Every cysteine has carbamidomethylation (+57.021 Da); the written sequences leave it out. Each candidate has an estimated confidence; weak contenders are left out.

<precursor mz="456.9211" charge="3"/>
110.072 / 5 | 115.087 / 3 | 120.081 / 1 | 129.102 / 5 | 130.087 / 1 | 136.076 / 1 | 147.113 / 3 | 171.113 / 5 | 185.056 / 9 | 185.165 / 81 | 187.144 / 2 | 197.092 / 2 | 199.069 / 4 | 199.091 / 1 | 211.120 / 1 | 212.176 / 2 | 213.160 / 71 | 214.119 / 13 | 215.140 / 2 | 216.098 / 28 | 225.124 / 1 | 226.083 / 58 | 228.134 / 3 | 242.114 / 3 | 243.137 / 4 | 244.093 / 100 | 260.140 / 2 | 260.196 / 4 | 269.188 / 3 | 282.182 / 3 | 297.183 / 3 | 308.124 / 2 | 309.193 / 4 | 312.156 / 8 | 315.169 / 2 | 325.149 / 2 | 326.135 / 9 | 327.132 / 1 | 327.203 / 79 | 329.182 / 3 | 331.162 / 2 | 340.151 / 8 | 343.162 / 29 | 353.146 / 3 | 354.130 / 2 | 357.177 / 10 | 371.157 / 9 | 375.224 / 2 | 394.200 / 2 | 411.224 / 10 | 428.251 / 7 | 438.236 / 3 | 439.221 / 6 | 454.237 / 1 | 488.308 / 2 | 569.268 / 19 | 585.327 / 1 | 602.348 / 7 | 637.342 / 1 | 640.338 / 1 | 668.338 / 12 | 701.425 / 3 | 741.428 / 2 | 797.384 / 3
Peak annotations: 147.11: y1 +K, 260.20: y2 +L, 375.22: y3 +D, 488.31: y4 +L, 602.35: y5 +N, 701.43: y6 +V, 454.24: b4, 569.27: b5 +D, 668.34: b6 +V, 129.10: y1-H2O, 130.09: y1-NH3, 585.33: y5-NH3, 211.12: b2-NH3, 640.34: a6
Interpretation: ARPEDVVNLDLK
Match confidence: high
Runners-up: -
Formula: C59H101N17O20; Theoretical neutral mass: 1367.7409 Da; Cleavages seen: 8 of 11; Precursor neutral mass: 1367.741 Da; Residues whose order the peaks leave open: A1-E4

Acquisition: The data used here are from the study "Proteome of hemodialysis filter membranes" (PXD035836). Sample species: Homo sapiens. Sample conditions: material: hemodialysis membrane eluate; clinical group: end stage renal disease; treatment: hemodialysis; extract: chaotropic buffer elution; time: day 5; method: Orbitrap Exploris 480 with FAIMS. The proteins had been digested by trypsin. Fragmented using HCD.